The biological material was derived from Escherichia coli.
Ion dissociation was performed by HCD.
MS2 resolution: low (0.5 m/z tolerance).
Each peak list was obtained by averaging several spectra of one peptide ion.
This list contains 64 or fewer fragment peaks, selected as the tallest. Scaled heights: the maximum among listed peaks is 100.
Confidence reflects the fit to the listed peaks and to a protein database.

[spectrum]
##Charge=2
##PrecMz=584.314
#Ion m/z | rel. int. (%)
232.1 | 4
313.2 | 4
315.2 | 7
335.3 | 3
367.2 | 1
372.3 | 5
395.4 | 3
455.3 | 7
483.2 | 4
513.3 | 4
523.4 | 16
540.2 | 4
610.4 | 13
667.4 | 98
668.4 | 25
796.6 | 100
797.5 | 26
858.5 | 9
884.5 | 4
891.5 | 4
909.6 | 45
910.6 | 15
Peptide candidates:
1. EEIEGSGIL(+6)SK (prob. 0.99)
Elemental formula: C43[13C]6H84N12O20; Monoisotopic mass: 1166.6126 Da; Bonds covered: 5 of 10; Protein's organism: Escherichia coli; Residues whose order the peaks leave open: G7-K11
Peak identities: 796.6 is y8 | 667.4 is y7 | 909.6 is y9 | 797.5 is y8 M+1 | 668.4 is y7 M+1 | 523.4 is y5 | 910.6 is y9 M+1 | 610.4 is y6 | 455.3 is y9 2+ | 372.3 is b3 | 483.2 is b4-H2O | 540.2 is b5-H2O | 891.5 is y9-H2O | 335.3 is y3-H2O